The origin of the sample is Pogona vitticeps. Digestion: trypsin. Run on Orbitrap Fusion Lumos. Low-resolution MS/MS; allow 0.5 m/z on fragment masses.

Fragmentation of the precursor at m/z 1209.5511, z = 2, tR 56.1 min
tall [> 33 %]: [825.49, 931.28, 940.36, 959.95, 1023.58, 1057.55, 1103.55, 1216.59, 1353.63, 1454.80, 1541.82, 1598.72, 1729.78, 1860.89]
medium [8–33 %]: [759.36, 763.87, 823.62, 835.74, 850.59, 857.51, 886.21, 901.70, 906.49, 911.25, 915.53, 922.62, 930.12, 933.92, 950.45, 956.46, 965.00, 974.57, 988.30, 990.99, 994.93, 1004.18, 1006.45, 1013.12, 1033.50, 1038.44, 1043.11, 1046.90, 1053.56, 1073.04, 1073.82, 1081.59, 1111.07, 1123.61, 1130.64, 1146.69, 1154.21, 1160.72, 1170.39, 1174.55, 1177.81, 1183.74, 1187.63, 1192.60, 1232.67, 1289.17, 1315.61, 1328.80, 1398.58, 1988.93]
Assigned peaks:
* 825.49 = y7
* 940.36 = y8
* 1103.55 = y9
* 1216.59 = y10
* 1353.63 = y11
* 1454.80 = y12
* 1541.82 = y13
* 1598.72 = y14
* 1729.78 = y15
* 1860.89 = y16
* 931.28 = y16++
* 1988.93 = y18
* 994.93 = y18++
* 1023.58 = y19++
* 1073.04 = y20++
* 1123.61 = y21++
* 1315.61 = b14
Proposed sequence: TATVGGAMMGSTHIYDMTTVMSR (prob. 99%)
Monoisotopic mass: 2417.0848 Da; From protein: Splicing factor 3B subunit 2 isoform X1 (SF3B2, A0ABM5F3N9); Taxon: Pogona vitticeps; Stretches of unproven order: T1-A2, G6-A7, M17-R23